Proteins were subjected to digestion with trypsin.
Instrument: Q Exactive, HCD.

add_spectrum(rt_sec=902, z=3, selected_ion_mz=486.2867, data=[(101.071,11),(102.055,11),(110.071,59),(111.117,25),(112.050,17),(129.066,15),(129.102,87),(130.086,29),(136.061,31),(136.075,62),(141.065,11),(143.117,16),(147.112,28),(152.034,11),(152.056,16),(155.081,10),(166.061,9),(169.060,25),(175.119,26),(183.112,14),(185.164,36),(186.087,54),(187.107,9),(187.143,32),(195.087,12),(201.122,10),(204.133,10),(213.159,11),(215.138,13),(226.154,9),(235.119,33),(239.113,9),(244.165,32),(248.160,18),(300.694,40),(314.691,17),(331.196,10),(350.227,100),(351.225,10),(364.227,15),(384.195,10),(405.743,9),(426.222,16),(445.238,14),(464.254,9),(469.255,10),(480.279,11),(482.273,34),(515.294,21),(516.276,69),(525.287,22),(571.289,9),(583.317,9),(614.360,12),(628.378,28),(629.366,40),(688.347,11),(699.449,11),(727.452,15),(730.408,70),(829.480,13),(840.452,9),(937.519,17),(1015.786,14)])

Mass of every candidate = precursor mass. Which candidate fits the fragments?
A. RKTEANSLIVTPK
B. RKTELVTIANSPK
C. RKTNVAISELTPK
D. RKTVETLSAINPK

RKTELVTIANSPK, candidate B.

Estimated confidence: 0.99
Labelled peaks: 129.102 y1-H2O | 730.408 y7 | 516.276 y5 | 629.366 y6 | 244.165 y2 | 130.086 y1-NH3 | 147.112 y1 | 628.378 b5 | 515.294 b4 | 314.691 b5++ | 364.227 b6++ | 727.452 b6 | 445.238 y4 | 829.480 y8 | 480.279 precursor-H2O+++ | 699.449 a6 | 102.055 Imm-E | 331.196 y3 | 226.154 y2-H2O | 405.743 b7-H2O++